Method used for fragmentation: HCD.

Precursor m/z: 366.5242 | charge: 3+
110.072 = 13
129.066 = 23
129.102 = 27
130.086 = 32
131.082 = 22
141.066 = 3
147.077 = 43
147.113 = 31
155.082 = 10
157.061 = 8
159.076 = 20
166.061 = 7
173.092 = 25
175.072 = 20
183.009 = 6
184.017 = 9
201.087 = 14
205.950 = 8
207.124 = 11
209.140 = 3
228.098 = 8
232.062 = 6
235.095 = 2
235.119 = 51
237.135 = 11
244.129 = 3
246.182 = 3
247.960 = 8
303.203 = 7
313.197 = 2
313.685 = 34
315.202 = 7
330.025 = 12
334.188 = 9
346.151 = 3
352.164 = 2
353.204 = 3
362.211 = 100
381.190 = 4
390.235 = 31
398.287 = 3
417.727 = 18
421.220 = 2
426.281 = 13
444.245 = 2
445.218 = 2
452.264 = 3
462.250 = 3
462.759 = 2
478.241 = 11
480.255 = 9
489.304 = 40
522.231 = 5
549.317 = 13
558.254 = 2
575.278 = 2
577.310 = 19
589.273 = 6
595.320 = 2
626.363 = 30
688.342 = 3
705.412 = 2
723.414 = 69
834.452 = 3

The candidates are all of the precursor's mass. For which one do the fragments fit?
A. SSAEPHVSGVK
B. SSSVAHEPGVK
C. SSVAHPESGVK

SSAEPHVSGVK, candidate A.

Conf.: near certain
What each peak is: 110.072 [immonium H], 129.102 [y1-H2O], 130.086 [y1-NH3], 131.082 [internal-SA-CO], 141.066 [internal-SA-H2O], 147.077 [a2], 147.113 [y1], 157.061 [b2-H2O], 159.076 [internal-SA], 173.092 [internal-AE-CO], 175.072 [b2], 201.087 [internal-AE], 207.124 [internal-PH-CO], 209.140 [internal-HV-CO], 228.098 [b3-H2O], 235.119 [internal-PH], 237.135 [internal-HV], 244.129 [internal-VSG], 246.182 [y2], 303.203 [y3], 313.685 [y6++], 334.188 [internal-PHV], 353.204 [y7-H2O++], 362.211 [y7++], 381.190 [internal-HVSG], 390.235 [y4], 417.727 [y8-H2O++], 421.220 [internal-PHVS], 462.250 [y9++], 478.241 [internal-PHVSG], 489.304 [y5], 577.310 [internal-PHVSGV], 626.363 [y6], 723.414 [y7], 834.452 [y8-H2O]